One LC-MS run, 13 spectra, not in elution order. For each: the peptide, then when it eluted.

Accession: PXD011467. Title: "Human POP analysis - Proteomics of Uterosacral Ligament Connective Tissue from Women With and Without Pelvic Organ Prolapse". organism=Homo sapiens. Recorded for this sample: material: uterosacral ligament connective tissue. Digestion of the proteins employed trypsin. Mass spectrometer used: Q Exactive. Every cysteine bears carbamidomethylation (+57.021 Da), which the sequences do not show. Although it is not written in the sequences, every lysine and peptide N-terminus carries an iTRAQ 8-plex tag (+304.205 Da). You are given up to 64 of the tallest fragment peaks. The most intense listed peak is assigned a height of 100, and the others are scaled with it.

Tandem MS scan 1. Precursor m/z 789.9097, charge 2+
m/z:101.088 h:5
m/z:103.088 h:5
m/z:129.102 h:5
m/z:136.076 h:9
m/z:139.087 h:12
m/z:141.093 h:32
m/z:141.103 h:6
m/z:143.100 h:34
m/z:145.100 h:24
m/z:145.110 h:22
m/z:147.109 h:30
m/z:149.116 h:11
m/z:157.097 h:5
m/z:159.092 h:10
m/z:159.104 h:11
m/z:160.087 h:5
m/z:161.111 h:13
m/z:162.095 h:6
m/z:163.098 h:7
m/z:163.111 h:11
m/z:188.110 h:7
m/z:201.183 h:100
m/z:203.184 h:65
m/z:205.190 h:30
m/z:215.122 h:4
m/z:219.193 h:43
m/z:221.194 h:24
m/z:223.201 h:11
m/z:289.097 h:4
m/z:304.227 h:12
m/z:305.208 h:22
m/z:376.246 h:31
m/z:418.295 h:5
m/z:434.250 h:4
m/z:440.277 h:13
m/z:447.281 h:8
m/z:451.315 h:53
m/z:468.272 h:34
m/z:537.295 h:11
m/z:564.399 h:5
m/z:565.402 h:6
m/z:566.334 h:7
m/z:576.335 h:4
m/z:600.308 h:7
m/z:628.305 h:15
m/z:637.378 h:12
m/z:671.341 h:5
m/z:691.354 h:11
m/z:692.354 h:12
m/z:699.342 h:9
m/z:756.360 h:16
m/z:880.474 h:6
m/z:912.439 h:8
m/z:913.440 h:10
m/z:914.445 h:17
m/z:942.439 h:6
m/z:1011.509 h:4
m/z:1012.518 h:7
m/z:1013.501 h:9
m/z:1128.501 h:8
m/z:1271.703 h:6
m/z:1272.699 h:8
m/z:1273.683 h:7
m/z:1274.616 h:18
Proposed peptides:
1) YCAGWADK (confidence 0.99)
Fragment ions:
y1: 451.315
y3: 637.378
y5: 880.474
b1: 468.272
b2: 628.305
b3: 699.342
b4: 756.360
b5: 942.439
b7: 1128.501
a1: 440.277
a2: 600.308
a3: 671.341
a5: 914.445
Y immonium: 136.076
W immonium: 159.092
cleaved tag: 305.208
Elution time: 33.7 minutes

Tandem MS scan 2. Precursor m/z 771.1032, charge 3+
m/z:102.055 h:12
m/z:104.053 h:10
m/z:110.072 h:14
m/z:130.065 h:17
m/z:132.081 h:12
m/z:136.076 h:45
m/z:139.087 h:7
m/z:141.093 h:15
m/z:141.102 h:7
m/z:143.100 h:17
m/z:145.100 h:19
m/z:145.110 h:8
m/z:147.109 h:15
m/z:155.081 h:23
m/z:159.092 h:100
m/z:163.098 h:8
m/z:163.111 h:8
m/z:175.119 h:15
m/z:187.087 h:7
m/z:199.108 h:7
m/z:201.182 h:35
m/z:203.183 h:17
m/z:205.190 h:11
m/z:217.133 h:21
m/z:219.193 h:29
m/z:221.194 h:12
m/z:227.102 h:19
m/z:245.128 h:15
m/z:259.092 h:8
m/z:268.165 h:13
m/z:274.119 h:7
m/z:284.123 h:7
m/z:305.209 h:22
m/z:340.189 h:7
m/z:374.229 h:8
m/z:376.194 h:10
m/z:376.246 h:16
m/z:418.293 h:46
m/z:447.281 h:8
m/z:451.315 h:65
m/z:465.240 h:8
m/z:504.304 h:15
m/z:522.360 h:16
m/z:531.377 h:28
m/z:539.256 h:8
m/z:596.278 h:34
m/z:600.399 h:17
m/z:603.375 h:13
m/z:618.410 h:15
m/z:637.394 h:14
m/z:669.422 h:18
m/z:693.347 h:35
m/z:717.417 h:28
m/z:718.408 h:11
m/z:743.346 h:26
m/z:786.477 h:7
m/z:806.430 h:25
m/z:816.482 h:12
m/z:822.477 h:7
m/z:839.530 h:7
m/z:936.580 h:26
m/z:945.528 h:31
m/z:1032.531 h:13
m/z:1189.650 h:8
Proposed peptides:
1) AAGVNVEPFWPGLFAK (confidence 0.99)
Fragment ions:
y1: 451.315
y2: 522.360
y3: 669.422
y5: 839.530
y6: 936.580
b1: 376.246
b2: 447.281
b3: 504.304
b4: 603.375
b5: 717.417
b6: 816.482
b7: 945.528
b9: 1189.650
int. PGL: 268.165
E immonium: 102.055
W immonium: 159.092
cleaved tag: 305.209
Elution time: 78.4 minutes

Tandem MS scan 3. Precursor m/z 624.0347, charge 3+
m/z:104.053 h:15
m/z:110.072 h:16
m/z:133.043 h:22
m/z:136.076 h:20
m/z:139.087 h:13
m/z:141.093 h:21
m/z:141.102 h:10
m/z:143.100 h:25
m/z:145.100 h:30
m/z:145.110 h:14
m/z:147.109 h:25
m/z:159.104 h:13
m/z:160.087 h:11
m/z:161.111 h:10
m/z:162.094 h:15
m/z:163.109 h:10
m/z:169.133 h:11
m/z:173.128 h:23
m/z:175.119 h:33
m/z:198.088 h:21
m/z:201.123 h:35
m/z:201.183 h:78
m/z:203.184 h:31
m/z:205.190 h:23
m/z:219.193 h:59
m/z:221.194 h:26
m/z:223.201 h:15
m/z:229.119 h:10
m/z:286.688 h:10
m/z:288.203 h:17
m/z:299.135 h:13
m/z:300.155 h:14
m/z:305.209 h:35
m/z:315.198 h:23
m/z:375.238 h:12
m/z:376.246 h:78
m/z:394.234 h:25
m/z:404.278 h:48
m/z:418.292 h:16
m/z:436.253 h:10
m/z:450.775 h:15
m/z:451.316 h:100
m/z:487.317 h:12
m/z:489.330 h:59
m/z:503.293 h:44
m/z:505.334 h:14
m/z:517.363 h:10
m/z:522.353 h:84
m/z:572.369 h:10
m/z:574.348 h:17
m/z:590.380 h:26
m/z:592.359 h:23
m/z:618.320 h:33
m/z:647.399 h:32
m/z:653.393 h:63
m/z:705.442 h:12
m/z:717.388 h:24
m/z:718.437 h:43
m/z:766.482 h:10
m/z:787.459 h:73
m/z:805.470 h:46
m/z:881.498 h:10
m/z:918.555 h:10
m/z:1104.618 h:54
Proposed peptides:
1) AITGASLADIMAK (confidence 0.99)
Fragment ions:
y1: 451.316
y2: 522.353
y3: 653.393
y4: 766.482
y5: 881.498
b1: 376.246
b2: 489.330
b3: 590.380
b4: 647.399
b5: 718.437
b6: 805.470
b7: 918.555
b9: 1104.618
y2-NH3: 505.334
b3-H2O: 572.369
b6-H2O: 787.459
int. SL-CO: 173.128
int. SL: 201.123
int. DI: 229.119
int. LAD: 300.155
M immonium: 104.053
cleaved tag: 305.209
Elution time: 59.1 minutes

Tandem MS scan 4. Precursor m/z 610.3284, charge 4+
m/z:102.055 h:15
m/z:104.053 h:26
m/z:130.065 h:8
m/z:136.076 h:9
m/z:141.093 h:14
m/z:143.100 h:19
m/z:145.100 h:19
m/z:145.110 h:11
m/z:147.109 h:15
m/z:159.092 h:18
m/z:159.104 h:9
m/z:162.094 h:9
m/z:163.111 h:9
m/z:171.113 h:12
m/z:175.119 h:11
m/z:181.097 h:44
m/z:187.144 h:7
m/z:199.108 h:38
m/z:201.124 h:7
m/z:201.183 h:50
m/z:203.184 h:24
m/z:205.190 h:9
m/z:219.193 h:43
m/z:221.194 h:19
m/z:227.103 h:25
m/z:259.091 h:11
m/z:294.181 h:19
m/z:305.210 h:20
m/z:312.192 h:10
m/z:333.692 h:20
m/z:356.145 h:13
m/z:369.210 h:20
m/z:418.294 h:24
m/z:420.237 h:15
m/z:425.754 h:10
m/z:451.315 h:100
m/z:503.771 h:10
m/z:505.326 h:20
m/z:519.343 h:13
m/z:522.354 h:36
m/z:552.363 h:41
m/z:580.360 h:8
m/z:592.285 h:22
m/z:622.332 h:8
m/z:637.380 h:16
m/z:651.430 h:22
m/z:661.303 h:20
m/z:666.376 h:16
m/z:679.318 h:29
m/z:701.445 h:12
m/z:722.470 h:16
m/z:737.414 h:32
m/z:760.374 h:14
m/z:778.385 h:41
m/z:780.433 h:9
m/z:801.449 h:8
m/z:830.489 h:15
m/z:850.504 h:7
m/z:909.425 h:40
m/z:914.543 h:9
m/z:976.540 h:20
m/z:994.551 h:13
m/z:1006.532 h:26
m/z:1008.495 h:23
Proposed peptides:
1) DGDSVMVLPTIPEEEAK (confidence 0.99)
Fragment ions:
y1: 451.315
y2: 522.354
y4: 780.433
y6: 1006.532
y6^2+: 503.771
b1: 420.237
b3: 592.285
b4: 679.318
b5: 778.385
b6: 909.425
b7: 1008.495
y2-NH3: 505.326
b4-H2O: 661.303
b5-H2O: 760.374
int. LPT-H2O: 294.181
int. LPT: 312.192
int. PEE: 356.145
E immonium: 102.055
M immonium: 104.053
cleaved tag: 305.210
Looks chimeric with: TLM[Oxidation]ALGSLAVTK, charge 3, m/z 610.37; its peaks: b2 519.343, y2 552.363, y3 651.430, b3 666.376, y4 722.470, b4 737.414, b7 994.551
Elution time: 56.4 minutes

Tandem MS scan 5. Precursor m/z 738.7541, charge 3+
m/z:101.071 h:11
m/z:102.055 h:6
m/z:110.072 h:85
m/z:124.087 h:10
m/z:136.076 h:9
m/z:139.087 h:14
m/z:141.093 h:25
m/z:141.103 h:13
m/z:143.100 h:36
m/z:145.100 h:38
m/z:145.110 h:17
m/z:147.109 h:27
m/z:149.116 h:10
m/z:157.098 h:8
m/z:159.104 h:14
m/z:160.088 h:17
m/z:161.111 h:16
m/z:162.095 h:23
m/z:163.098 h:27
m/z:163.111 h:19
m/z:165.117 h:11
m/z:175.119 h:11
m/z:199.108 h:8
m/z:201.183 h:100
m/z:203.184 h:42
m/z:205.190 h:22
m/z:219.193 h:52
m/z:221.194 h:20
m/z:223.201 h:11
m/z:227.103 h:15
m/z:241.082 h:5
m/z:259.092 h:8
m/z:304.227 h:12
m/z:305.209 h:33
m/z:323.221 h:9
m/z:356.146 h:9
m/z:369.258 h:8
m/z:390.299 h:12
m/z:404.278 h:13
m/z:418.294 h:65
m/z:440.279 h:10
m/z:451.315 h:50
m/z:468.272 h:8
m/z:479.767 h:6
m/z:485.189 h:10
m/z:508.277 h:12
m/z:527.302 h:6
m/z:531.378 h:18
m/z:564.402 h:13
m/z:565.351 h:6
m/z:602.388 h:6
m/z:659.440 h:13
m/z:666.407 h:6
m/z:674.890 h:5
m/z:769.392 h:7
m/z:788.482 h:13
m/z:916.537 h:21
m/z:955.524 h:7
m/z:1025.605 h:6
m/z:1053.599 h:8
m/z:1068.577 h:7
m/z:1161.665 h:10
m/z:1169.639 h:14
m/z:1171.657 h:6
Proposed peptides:
1) LIQEQHPEEELIK (confidence 0.99)
Fragment ions:
y1: 451.315
y2: 564.402
y7: 1161.665
b1: 418.294
b2: 531.378
b3: 659.440
b4: 788.482
b5: 916.537
b6: 1053.599
b6^2+: 527.302
b10^2+: 769.392
a1: 390.299
a6: 1025.605
int. PEE: 356.146
int. PEEE: 485.189
Q immonium: 101.071
E immonium: 102.055
H immonium: 110.072
Elution time: 43.7 minutes

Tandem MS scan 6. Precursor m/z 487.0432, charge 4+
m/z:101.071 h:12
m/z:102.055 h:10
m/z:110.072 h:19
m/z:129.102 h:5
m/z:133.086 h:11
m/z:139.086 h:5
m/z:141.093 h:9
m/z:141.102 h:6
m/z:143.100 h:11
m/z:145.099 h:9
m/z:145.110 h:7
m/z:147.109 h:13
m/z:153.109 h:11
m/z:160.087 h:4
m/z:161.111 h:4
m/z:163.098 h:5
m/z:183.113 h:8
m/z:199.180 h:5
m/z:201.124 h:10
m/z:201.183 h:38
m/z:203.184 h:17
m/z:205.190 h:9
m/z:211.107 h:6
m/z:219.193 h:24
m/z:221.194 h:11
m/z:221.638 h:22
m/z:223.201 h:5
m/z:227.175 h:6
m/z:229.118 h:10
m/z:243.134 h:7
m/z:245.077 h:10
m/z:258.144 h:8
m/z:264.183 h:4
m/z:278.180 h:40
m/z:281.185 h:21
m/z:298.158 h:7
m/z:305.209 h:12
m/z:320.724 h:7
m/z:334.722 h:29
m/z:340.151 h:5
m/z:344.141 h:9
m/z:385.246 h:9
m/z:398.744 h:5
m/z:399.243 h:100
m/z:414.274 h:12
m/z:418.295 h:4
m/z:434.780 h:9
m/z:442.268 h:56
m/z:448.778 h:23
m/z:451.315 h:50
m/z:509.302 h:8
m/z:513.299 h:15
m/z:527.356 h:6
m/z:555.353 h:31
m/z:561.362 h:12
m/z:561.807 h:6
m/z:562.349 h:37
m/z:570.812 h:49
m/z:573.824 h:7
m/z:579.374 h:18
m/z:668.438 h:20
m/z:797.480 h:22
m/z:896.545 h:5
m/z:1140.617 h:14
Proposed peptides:
1) HLLEVEDLLQK (confidence 0.99)
Fragment ions:
y1: 451.315
y2: 579.374
b1: 442.268
b1^2+: 221.638
b2: 555.353
b2^2+: 278.180
b3: 668.438
b3^2+: 334.722
b4: 797.480
b4^2+: 399.243
b5: 896.545
b5^2+: 448.778
b6^2+: 513.299
b7: 1140.617
b7^2+: 570.812
y2-H2O: 561.362
y2-NH3: 562.349
b7-H2O^2+: 561.807
a1: 414.274
a2: 527.356
int. LL-CO: 199.180
int. EV-CO: 201.124
int. EV-H2O: 211.107
int. LL: 227.175
int. EV: 229.118
int. LE: 243.134
int. ED: 245.077
int. VED: 344.141
Q immonium: 101.071
E immonium: 102.055
H immonium: 110.072
cleaved tag: 305.209
Elution time: 59.6 minutes

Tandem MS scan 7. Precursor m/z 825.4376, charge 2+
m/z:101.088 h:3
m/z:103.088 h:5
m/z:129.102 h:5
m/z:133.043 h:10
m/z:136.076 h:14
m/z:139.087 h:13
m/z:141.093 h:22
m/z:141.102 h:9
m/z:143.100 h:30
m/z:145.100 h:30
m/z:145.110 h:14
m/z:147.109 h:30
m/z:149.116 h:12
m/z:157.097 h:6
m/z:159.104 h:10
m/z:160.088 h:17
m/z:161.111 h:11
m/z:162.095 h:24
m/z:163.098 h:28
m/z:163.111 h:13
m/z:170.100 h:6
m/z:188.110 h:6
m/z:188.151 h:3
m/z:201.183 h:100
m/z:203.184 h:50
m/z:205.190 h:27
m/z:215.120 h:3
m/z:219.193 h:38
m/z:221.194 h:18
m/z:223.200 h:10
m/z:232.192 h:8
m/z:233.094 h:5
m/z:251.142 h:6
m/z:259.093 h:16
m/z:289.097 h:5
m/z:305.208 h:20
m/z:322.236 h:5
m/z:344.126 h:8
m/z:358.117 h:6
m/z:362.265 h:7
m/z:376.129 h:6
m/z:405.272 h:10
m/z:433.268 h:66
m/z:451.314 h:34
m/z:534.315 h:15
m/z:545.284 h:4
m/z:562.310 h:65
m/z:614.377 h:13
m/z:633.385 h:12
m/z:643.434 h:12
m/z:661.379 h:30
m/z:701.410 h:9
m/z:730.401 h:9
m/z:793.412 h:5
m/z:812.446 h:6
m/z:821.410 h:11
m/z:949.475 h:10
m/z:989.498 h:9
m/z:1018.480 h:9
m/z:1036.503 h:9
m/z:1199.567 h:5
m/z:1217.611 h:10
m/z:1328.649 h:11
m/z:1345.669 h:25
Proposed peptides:
1) QEVCQSYK (confidence 0.99)
Fragment ions:
y1: 451.314
y2: 614.377
y3: 701.410
y5: 989.498
y7: 1217.611
b1: 433.268
b2: 562.310
b3: 661.379
b4: 821.410
b5: 949.475
b6: 1036.503
b7: 1199.567
y4-NH3: 812.446
b2-NH3: 545.284
b6-H2O: 1018.480
a1: 405.272
a2: 534.315
a3: 633.385
a4: 793.412
int. CQS-H2O: 358.117
int. CQS: 376.129
C(cam) immonium: 133.043
Y immonium: 136.076
cleaved tag: 305.208
Elution time: 21.8 minutes

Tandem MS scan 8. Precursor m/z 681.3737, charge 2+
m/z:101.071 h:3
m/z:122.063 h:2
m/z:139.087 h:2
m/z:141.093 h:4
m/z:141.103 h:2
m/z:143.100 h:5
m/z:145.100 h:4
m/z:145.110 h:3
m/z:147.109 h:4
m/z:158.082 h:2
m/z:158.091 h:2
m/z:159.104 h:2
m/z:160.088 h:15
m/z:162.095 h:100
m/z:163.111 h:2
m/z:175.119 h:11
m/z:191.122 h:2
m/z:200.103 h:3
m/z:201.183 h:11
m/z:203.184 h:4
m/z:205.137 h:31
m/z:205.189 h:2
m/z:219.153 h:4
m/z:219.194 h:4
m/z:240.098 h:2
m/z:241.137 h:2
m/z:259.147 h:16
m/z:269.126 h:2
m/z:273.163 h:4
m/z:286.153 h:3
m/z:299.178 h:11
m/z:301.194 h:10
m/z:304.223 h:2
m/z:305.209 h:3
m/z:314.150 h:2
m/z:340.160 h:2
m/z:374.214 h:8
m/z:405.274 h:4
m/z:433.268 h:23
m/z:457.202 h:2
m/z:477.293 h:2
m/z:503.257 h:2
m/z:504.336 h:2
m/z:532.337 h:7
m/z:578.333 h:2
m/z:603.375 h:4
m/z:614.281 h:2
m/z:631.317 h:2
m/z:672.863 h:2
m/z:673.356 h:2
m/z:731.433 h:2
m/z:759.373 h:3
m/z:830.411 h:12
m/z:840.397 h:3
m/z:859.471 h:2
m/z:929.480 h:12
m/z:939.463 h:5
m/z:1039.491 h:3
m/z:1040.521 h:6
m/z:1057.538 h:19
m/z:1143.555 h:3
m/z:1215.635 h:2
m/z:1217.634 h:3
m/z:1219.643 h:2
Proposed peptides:
1) QVAQQEAQR (confidence 0.99)
Fragment ions:
y1: 175.119
y3: 374.214
y4: 503.257
y5: 631.317
y6: 759.373
y7: 830.411
y8: 929.480
b1: 433.268
b2: 532.337
b3: 603.375
b4: 731.433
y1-NH3: 158.091
y2-NH3: 286.153
a1: 405.274
p-NH3^2+: 672.863
int. AQQE: 457.202
Q immonium: 101.071
Elution time: 12.8 minutes

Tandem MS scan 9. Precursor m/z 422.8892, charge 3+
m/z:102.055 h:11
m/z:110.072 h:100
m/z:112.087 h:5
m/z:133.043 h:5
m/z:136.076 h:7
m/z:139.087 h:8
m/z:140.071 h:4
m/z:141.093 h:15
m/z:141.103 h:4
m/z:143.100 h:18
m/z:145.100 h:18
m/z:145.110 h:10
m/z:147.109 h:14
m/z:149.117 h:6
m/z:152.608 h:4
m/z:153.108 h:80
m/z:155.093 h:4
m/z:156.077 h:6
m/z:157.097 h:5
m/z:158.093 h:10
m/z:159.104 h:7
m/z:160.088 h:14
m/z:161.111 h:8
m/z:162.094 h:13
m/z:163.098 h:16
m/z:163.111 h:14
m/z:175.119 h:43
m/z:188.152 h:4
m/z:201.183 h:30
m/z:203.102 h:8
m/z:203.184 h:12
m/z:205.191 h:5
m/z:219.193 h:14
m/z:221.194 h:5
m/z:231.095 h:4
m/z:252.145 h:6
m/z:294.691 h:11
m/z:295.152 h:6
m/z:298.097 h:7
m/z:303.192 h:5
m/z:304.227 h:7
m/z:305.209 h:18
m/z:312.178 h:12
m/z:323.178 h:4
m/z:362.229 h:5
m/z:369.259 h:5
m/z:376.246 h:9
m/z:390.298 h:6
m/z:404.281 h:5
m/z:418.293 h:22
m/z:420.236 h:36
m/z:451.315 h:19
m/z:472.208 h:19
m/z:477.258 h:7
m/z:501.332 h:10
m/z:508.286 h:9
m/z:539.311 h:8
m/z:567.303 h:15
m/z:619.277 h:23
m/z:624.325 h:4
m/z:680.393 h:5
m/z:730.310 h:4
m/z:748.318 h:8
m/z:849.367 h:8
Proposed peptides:
1) ITEFCHR (confidence 0.99)
Fragment ions:
y1: 175.119
y2: 312.178
y3: 472.208
y4: 619.277
y5: 748.318
y6: 849.367
b1: 418.293
y1-NH3: 158.093
y2-NH3: 295.152
y5-H2O: 730.310
b2-H2O: 501.332
a1: 390.298
E immonium: 102.055
H immonium: 110.072
R-NH3 immonium: 112.087
C(cam) immonium: 133.043
Elution time: 30.9 minutes

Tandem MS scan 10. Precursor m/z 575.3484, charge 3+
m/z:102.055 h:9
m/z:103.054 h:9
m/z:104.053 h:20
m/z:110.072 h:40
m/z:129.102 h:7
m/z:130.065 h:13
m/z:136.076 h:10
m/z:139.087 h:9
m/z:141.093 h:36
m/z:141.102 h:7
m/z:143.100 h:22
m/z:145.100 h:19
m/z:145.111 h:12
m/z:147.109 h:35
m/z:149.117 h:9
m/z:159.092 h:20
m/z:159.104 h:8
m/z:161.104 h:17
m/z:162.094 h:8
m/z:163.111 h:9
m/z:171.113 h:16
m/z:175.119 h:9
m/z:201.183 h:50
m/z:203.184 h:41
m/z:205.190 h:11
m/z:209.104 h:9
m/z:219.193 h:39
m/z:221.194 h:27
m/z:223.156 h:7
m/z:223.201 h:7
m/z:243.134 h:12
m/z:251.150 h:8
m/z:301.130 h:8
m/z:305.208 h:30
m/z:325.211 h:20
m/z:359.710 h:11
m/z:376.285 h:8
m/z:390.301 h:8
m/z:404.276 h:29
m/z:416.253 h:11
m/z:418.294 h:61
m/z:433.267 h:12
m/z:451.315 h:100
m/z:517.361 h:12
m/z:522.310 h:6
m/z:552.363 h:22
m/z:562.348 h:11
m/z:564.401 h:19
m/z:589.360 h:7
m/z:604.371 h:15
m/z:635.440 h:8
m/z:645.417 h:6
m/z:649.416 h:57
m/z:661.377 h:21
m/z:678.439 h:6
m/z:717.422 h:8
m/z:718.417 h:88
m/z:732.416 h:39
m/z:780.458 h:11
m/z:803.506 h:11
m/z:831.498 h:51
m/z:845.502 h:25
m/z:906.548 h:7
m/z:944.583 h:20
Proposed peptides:
1) LWNLLMPTK (confidence 0.99)
Fragment ions:
y1: 451.315
y2: 552.363
y3: 649.416
y3^2+: 325.211
y4: 780.458
b1: 418.294
b2: 604.371
b3: 718.417
b4: 831.498
b5: 944.583
a1: 390.301
a4: 803.506
M immonium: 104.053
W immonium: 159.092
cleaved tag: 305.208
Elution time: 82.6 minutes

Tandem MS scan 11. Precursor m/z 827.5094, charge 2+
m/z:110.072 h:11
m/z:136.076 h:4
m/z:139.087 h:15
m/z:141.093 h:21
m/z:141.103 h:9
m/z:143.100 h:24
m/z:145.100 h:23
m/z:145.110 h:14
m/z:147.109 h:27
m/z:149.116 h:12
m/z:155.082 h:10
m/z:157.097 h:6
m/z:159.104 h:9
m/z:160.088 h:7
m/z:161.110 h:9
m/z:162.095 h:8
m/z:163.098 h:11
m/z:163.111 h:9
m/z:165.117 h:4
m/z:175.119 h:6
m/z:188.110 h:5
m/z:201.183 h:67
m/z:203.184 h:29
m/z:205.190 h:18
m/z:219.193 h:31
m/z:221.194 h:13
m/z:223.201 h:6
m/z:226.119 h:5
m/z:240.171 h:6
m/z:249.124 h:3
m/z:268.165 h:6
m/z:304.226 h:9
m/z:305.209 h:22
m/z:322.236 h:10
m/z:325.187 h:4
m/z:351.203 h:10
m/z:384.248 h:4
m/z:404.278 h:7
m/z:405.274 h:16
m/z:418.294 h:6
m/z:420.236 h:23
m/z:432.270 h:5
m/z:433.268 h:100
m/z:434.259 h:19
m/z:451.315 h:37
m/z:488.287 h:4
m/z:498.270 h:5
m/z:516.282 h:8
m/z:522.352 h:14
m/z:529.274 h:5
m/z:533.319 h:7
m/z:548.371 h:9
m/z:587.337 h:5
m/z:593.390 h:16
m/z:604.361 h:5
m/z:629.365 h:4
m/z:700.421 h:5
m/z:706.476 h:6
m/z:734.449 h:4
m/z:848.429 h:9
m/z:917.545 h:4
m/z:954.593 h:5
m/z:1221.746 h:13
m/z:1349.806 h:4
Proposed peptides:
1) QPGITFIAAK (confidence 0.99)
Fragment ions:
y1: 451.315
y2: 522.352
y3: 593.390
y4: 706.476
y6: 954.593
y9: 1221.746
b1: 433.268
b3: 587.337
b4: 700.421
a1: 405.274
int. PGI: 268.165
int. PGITF: 516.282
int. PGITFI: 629.365
cleaved tag: 305.209
Elution time: 43.7 minutes

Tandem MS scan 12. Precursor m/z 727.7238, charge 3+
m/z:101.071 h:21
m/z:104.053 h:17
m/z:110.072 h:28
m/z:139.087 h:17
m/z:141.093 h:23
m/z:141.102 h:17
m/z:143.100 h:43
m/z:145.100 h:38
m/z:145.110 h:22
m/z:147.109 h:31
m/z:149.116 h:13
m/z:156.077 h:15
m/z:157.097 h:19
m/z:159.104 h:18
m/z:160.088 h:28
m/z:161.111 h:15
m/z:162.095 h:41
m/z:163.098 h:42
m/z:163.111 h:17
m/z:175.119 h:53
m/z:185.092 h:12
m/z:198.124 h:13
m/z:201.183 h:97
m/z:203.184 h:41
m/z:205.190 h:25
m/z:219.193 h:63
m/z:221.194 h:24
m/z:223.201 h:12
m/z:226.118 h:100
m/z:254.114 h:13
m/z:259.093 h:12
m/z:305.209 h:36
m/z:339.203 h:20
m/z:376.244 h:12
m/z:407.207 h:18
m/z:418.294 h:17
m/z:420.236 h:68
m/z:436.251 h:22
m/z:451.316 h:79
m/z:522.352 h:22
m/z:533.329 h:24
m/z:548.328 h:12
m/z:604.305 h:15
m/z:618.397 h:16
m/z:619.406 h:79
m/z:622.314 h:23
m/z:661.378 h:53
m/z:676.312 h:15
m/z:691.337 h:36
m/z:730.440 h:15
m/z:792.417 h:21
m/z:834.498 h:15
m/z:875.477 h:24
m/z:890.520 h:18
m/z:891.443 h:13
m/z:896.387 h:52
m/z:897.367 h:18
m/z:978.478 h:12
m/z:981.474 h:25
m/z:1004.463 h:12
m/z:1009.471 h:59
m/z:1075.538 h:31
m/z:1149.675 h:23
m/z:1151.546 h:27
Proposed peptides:
1) MADCGGLPQISQPAK (confidence 0.99)
Fragment ions:
y1: 451.316
y2: 522.352
y3: 619.406
y5: 834.498
b1: 436.251
b3: 622.314
b6: 896.387
b7: 1009.471
y4-NH3: 730.440
b3-H2O: 604.305
a7: 981.474
int. LPQ: 339.203
Q immonium: 101.071
M immonium: 104.053
cleaved tag: 305.209
Elution time: 44.1 minutes

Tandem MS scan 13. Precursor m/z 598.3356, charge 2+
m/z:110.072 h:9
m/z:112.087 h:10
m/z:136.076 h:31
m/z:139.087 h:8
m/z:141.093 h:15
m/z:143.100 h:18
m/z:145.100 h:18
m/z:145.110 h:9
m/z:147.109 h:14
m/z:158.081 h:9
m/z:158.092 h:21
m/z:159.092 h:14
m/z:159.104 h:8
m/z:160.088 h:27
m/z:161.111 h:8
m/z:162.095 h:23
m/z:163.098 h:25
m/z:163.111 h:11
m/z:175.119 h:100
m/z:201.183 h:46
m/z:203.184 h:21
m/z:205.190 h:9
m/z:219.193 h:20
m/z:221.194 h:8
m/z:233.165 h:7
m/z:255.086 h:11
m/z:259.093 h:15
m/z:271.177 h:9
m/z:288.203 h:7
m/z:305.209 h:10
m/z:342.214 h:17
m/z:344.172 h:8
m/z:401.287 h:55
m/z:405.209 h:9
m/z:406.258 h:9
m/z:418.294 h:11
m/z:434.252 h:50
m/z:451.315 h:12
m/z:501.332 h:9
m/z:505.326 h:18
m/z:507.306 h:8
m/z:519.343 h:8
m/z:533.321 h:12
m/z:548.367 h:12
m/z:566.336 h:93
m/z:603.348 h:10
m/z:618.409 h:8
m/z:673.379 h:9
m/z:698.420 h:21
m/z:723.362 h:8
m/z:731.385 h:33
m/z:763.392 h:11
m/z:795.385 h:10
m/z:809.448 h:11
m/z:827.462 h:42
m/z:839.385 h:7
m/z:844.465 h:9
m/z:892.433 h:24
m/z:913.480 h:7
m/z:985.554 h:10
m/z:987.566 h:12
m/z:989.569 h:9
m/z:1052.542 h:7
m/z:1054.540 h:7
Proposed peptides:
1) EVM[Oxidation]DLLR (confidence 0.98)
Fragment ions:
y1: 175.119
y2: 288.203
y3: 401.287
b1: 434.252
b2: 533.321
b4: 795.385
y1-NH3: 158.092
y2-NH3: 271.177
y6-CH4SO: 698.420
b4-CH4SO: 731.385
b5-CH4SO: 844.465
a1: 406.258
a2: 505.326
p-CH4SO^2+: 566.336
R-NH3 immonium: 112.087
Elution time: 42.5 minutes